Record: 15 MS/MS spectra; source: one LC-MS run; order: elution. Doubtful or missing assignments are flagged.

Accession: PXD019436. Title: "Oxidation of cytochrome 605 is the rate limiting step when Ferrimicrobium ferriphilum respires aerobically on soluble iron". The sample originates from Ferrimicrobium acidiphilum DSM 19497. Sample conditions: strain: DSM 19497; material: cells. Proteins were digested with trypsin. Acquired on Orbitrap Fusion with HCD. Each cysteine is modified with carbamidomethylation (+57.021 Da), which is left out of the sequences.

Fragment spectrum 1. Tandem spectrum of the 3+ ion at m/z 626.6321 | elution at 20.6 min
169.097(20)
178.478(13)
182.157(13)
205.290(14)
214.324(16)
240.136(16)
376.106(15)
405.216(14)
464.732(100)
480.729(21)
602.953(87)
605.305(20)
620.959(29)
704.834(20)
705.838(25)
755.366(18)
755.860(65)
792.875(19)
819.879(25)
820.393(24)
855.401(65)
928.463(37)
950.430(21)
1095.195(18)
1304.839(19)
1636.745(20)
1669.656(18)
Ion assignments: 928.463 y8 | 464.732 y8^2 | 704.834 y13^2 | 755.366 y14^2 | 819.879 y15^2 | 855.401 y16^2 | 602.953 y17^3 | 169.097 b2 | 240.136 b3 | 950.430 b10 | 620.959 precursor-NH3^3
Ranking:
#1 APAQ(+0.98)TGQASHPPM(+15.99)TPVDR, likely
#2 APAQTGQ(+0.98)ASHPPM(+15.99)TPVDR, long shot
The site of the modification is ambiguous.

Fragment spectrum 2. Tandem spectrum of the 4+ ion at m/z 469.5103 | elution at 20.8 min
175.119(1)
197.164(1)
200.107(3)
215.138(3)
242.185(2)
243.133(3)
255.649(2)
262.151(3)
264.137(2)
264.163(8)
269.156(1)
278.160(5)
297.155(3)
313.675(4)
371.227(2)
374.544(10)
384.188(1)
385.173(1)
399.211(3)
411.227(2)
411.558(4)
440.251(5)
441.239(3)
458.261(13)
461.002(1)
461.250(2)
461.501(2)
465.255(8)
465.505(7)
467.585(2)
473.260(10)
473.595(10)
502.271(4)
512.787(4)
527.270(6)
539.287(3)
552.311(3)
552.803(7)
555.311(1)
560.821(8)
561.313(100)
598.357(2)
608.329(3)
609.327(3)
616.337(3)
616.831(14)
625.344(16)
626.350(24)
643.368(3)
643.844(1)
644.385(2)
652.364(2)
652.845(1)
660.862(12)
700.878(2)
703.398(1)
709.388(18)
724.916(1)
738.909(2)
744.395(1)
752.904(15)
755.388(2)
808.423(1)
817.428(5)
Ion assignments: 175.119 y1 | 262.151 y2 | 399.211 y3 | 200.107 y3^2 | 527.270 y5 | 264.137 y5^2 | 755.388 y7 | 512.787 y9^2 | 561.313 y10^2 | 374.544 y10^3 | 660.862 y12^2 | 709.388 y13^2 | 473.260 y13^3 | 752.904 y14^2 | 502.271 y14^3 | 817.428 y15^2 | 242.185 b2 | 371.227 b3 | 458.261 b4 | 555.311 b5 | 278.160 b5^2 | 626.350 b6 | 313.675 b6^2 | 560.821 b10^2 | 625.344 b11^2 | 703.398 b13^2 | 738.909 b14^2 | 552.803 y10-NH3^2 | 700.878 y13-NH3^2 | 744.395 y14-NH3^2 | 808.423 y15-H2O^2 | 440.251 b4-H2O | 441.239 b4-NH3 | 269.156 b5-H2O^2 | 609.327 b6-NH3 | 552.311 b10-NH3^2 | 616.337 b11-H2O^2 | 616.831 b11-NH3^2 | 598.357 a6 | 465.255 precursor-NH3^4 | 215.138 internal LE-CO | 243.133 internal LE | 297.155 internal PAQ | 384.188 internal SPAQ | 385.173 internal ESPA | 465.505 precursor-NH3^4 iso1 | 473.595 y13^3 iso1
Ranking:
#1 KLESPAQPLRQ(+0.98)VGAHSR, very likely
Intensity explained: 90%
Bonds covered: 14 of 16
Protein's organism: Ferrimicrobium acidiphilum

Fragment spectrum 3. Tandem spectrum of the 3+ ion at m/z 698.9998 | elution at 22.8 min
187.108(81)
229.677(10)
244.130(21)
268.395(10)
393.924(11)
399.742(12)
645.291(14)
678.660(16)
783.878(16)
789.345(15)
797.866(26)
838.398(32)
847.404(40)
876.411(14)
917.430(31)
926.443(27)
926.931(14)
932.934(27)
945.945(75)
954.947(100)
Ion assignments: 187.108 y2 | 244.130 y3 | 797.866 b15^2 | 847.404 b16^2 | 926.443 b18^2 | 954.947 b19^2 | 789.345 b15-NH3^2 | 838.398 b16-H2O^2 | 917.430 b18-H2O^2 | 945.945 b19-H2O^2
Ranking:
#1 YNESGPHSLGVHSQTVGTGPA, toss-up

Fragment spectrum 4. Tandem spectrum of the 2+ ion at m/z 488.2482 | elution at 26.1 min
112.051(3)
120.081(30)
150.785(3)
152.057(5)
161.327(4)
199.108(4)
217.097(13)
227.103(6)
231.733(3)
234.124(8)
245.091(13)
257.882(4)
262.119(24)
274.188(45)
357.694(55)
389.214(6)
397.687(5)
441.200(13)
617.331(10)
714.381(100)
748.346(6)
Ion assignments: 274.188 y2 | 389.214 y3 | 617.331 y5 | 714.381 y6 | 357.694 y6^2 | 262.119 b2 | 245.091 b2-NH3 | 234.124 a2 | 199.108 internal PE-CO | 227.103 internal PE | 441.200 internal PEVD | 120.081 immonium F
Ranking:
#1 FNPEVDVR, very likely
Intensity explained: 87%
Bonds covered: 4 of 7
Protein's organism: Ferrimicrobium acidiphilum

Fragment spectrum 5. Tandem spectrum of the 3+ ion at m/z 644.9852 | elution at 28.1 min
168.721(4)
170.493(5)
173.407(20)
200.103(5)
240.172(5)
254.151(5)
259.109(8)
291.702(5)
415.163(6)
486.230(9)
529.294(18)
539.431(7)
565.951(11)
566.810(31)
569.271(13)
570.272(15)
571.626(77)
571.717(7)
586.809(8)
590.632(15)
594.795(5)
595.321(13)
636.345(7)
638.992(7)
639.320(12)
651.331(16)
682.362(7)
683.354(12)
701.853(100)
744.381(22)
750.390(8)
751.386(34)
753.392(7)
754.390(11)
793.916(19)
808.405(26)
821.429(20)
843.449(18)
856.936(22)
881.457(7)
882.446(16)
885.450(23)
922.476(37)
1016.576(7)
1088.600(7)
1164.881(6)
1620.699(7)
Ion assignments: 529.294 y10^2 | 586.809 y11^2 | 651.331 y12^2 | 701.853 y13^2 | 751.386 y14^2 | 808.405 y15^2 | 856.936 y16^2 | 571.626 y16^3 | 885.450 y17^2 | 590.632 y17^3 | 415.163 b4-NH3 | 638.992 precursor-H2O^3 | 639.320 precursor-NH3^3
Ranking:
#1 YGPNVTEDGIGGEEALRR, very likely
Intensity explained: 48%
Bonds covered: 8 of 17
Protein's organism: Ferrimicrobium acidiphilum

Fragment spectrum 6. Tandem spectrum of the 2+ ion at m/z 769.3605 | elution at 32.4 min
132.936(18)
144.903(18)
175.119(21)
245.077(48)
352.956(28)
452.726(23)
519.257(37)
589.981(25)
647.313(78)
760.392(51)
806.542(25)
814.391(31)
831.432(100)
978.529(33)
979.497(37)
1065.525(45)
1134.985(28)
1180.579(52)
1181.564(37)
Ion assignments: 175.119 y1 | 519.257 y4 | 647.313 y5 | 760.392 y6 | 831.432 y7 | 1065.525 y9 | 1180.579 y10 | 245.077 b2 | 814.391 y7-NH3
Ranking:
#1 Q(+0.98)DLDSFALQSQQ(+0.98)R, toss-up
#2 Q(+0.98)DLDSFALQSQ(+0.98)QR, toss-up
The site of the modification is ambiguous.
Protein's organism: Ferrimicrobium acidiphilum

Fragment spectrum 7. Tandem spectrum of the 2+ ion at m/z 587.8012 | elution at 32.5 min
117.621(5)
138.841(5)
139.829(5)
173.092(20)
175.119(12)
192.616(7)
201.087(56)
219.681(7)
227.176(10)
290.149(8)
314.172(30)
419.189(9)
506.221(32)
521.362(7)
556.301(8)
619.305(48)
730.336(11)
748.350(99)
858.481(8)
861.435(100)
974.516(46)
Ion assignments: 175.119 y1 | 290.149 y2 | 419.189 y3 | 506.221 y4 | 619.305 y5 | 748.350 y6 | 861.435 y7 | 974.516 y8 | 201.087 b2 | 314.172 b3 | 556.301 b5 | 730.336 y6-H2O | 173.092 a2 | 227.176 internal IL
Ranking:
#1 AEILEISEDR, near certain
Intensity explained: 92%
Bonds covered: 8 of 9
Protein's organism: Ferrimicrobium acidiphilum

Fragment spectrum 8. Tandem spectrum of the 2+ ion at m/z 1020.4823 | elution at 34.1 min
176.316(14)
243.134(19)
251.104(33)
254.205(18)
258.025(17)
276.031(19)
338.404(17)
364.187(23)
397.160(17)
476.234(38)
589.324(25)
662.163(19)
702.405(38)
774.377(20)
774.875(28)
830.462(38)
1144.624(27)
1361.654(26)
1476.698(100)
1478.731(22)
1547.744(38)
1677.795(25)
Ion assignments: 476.234 y4 | 589.324 y5 | 702.405 y6 | 830.462 y7 | 1144.624 y10 | 1361.654 y12 | 1476.698 y13 | 1547.744 y14 | 774.377 y14^2 | 251.104 b2 | 364.187 b3 | 243.134 internal LE | 774.875 y14^2 iso1
Ranking:
#1 SYLEAN(+0.98)GCQSVQLLAEEK, very likely
Intensity explained: 73%
Bonds covered: 10 of 17
Protein's organism: Ferrimicrobium acidiphilum

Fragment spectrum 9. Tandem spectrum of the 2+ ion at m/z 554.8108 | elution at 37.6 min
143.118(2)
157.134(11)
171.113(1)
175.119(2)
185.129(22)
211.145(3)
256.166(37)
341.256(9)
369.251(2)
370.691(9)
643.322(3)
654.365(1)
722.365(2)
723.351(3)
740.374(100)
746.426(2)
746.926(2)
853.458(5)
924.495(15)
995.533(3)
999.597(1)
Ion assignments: 175.119 y1 | 643.322 y5 | 740.374 y6 | 370.691 y6^2 | 853.458 y7 | 924.495 y8 | 995.533 y9 | 185.129 b2 | 256.166 b3 | 369.251 b4 | 722.365 y6-H2O | 723.351 y6-NH3 | 157.134 a2 | 341.256 a4 | 211.145 internal IP
Ranking:
#1 LAAIPSYFAR, near certain
Intensity explained: 96%
Bonds covered: 6 of 9
Protein's organism: Ferrimicrobium acidiphilum

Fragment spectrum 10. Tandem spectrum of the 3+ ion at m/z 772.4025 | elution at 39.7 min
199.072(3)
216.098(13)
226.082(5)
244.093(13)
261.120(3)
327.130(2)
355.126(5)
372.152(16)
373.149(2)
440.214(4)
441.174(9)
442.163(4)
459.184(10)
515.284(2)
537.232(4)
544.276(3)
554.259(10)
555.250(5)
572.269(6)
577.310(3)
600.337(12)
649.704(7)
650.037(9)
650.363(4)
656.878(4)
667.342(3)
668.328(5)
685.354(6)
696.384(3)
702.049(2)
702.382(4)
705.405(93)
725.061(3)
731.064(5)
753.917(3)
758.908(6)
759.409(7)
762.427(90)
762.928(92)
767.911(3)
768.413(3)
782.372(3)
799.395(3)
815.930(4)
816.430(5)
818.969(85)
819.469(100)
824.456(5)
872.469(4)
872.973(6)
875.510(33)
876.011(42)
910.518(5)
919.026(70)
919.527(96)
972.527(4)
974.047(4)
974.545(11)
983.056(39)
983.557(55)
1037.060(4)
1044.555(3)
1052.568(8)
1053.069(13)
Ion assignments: 577.310 y5 | 702.382 y12^2 | 758.908 y13^2 | 815.930 y14^2 | 872.469 y15^2 | 972.527 y17^2 | 244.093 b2 | 372.152 b3 | 459.184 b4 | 572.269 b5 | 685.354 b6 | 799.395 b7 | 226.082 b2-H2O | 355.126 b3-NH3 | 441.174 b4-H2O | 554.259 b5-H2O | 667.342 b6-H2O | 668.328 b6-NH3 | 782.372 b7-NH3 | 216.098 a2 | 544.276 a5 | 759.409 y13^2 iso1 | 816.430 y14^2 iso1 | 872.973 y15^2 iso1
Ranking:
#1 NEQSLLNP(+15.99)IGINCIRPFGTR, toss-up

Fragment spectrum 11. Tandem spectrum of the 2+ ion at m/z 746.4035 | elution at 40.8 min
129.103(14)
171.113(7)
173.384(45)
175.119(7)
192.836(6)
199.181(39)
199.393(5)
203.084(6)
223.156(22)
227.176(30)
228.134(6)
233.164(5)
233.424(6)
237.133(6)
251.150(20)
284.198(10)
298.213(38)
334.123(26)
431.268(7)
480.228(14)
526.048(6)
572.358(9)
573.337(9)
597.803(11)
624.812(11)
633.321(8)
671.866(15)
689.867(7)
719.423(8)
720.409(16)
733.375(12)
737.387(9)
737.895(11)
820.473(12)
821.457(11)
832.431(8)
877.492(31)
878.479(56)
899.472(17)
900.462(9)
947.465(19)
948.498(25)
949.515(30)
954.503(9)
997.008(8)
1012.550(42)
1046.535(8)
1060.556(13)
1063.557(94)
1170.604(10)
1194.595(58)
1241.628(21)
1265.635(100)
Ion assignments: 175.119 y1 | 573.337 y5 | 720.409 y6 | 821.457 y7 | 878.479 y8 | 949.515 y9 | 1063.557 y10 | 1194.595 y11 | 597.803 y11^2 | 1265.635 y12 | 633.321 y12^2 | 689.867 y13^2 | 227.176 b2 | 298.213 b3 | 1046.535 y10-NH3 | 624.812 y12-NH3^2 | 199.181 a2 | 737.895 precursor-NH3^2 | 203.084 internal AM
Ranking:
#1 IIAMNAGTFGN(+0.98)IIR, very likely
Intensity explained: 53%
Bonds covered: 10 of 13
Protein's organism: Ferrimicrobium acidiphilum

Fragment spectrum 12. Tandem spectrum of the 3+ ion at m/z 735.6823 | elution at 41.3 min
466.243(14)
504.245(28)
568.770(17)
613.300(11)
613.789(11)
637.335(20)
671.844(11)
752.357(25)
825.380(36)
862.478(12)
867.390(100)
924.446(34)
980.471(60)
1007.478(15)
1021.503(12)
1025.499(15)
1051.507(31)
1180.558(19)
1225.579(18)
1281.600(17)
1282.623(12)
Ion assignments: 637.335 y5 | 752.357 y6 | 867.390 y7 | 980.471 y8 | 1051.507 y9 | 1180.558 y10 | 1281.600 y11 | 466.243 b4 | 825.380 b7 | 924.446 b8 | 1025.499 b9 | 1225.579 b11 | 613.300 b11^2 | 1007.478 b9-H2O | 504.245 b9-H2O^2 | 568.770 b10-H2O^2
Ranking:
#1 SHQLTQ(+0.98)EVTEALDN(+0.98)FDLSR, very likely
#2 SHQ(+0.98)LTQEVTEALDN(+0.98)FDLSR, long shot
The site of the modification is ambiguous.
Intensity explained: 89%
Bonds covered: 9 of 18
Protein's organism: Ferrimicrobium acidiphilum

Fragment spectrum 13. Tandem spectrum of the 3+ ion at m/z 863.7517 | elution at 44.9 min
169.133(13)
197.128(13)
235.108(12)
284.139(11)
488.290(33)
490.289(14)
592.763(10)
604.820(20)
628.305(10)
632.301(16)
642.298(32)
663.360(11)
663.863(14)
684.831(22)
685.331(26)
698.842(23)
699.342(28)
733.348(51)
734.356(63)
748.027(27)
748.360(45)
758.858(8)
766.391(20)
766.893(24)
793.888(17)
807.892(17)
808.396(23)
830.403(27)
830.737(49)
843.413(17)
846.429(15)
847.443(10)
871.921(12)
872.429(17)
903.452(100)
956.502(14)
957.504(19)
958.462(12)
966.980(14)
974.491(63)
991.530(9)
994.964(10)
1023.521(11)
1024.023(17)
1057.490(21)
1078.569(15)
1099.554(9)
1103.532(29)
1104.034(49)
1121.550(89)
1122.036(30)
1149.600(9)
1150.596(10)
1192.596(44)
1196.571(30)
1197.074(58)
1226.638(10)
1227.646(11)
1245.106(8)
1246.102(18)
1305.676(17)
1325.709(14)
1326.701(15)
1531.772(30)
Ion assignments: 632.301 y5 | 733.348 y6 | 846.429 y7 | 903.452 y8 | 974.491 y9 | 1121.550 y10 | 1192.596 y11 | 1305.676 y12 | 1531.772 y14 | 766.391 y14^2 | 966.980 y17^2 | 1023.521 y18^2 | 1103.532 y19^2 | 1196.571 y20^2 | 1245.106 y21^2 | 830.403 y21^3 | 197.128 b2 | 1057.490 b8 | 642.298 b10^2 | 698.842 b11^2 | 734.356 b12^2 | 807.892 b13^2 | 843.413 b14^2 | 871.921 b15^2 | 958.462 y17-NH3^2 | 169.133 a2 | 284.139 internal PW | 699.342 b11^2 iso1 | 766.893 y14^2 iso1 | 808.396 b13^2 iso1 | 830.737 y21^3 iso1 | 872.429 b15^2 iso1 | 1024.023 y18^2 iso1 | 1104.034 y19^2 iso1 | 1197.074 y20^2 iso1
Ranking:
#1 VPWCIYTHPEIAFAGLTEEQAR isolated at M+1, very likely
Intensity explained: 69%
Bonds covered: 14 of 21
Protein's organism: Ferrimicrobium acidiphilum

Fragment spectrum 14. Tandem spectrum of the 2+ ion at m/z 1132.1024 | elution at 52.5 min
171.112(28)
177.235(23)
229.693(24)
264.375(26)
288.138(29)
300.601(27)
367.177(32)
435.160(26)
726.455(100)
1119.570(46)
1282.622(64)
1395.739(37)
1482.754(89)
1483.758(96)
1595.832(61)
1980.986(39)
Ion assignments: 726.455 y6 | 1119.570 y9 | 1282.622 y10 | 1395.739 y11 | 1482.754 y12 | 1595.832 y13 | 171.112 b2 | 1483.758 y12 iso1
Ranking:
#1 AVLPTWISLYYDDPIQ(+0.98)IVR, likely

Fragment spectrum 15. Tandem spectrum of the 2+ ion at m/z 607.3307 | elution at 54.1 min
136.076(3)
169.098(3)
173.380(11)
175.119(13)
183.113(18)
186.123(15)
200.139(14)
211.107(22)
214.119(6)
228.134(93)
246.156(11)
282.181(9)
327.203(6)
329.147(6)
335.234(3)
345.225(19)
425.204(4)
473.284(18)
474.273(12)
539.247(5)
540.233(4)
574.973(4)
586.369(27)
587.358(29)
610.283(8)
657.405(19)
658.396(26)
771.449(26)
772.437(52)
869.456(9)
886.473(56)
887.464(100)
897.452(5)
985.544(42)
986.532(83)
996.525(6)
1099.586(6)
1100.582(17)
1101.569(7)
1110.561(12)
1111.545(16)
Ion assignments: 175.119 y1 | 246.156 y2 | 345.225 y3 | 473.284 y4 | 586.369 y5 | 657.405 y6 | 772.437 y7 | 887.464 y8 | 986.532 y9 | 1100.582 y10 | 228.134 b2 | 327.203 b3 | 869.456 y8-H2O | 211.107 b2-NH3 | 425.204 b4-NH3 | 539.247 b5-H2O | 540.233 b5-NH3 | 610.283 b6-H2O | 200.139 a2 | 186.123 internal NV-CO | 214.119 internal NV | 329.147 internal NVD
Ranking:
#1 LNVDN(+0.98)ALQVAR, likely
#2 LNVDNALQ(+0.98)VAR, long shot
The site of the modification is ambiguous.
Protein's organism: Ferrimicrobium acidiphilum